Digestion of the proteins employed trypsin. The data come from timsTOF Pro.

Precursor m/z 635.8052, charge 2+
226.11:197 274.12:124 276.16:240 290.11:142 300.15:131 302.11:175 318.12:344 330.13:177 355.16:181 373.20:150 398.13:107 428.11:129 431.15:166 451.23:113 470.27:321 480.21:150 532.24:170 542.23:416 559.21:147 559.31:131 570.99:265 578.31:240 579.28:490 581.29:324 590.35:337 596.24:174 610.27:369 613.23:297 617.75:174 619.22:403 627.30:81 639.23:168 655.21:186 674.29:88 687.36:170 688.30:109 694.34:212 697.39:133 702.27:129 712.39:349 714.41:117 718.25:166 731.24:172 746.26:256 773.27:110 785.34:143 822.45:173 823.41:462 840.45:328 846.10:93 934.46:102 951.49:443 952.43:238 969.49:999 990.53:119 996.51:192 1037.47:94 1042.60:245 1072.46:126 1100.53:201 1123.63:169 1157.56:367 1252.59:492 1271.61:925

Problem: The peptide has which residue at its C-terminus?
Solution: K (lysine).

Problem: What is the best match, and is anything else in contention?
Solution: {"[+42.0106]-AGMEQLEVHSK": "99%"}

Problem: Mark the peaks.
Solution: a3+ at 274.12, b3+ at 302.11, b4+ at 431.15, y4+ at 470.27, b5+ at 559.21, y10++ at 579.28, y5-H2O+ at 581.29, y6+ at 712.39, y7-H2O+ at 822.45, y7-NH3+ at 823.41, y7+ at 840.45, y8-H2O+ at 951.49, y8+ at 969.49, b9+ at 1037.47, y9+ at 1100.53, y10+ at 1157.56

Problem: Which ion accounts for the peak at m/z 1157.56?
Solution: m/z 1157.56 corresponds to y10+, i.e. the last 10 residues (GMEQLEVHSK), charge 1+.

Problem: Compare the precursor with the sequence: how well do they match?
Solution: The m/z calculates to 635.8084, so the error is -5.1 ppm.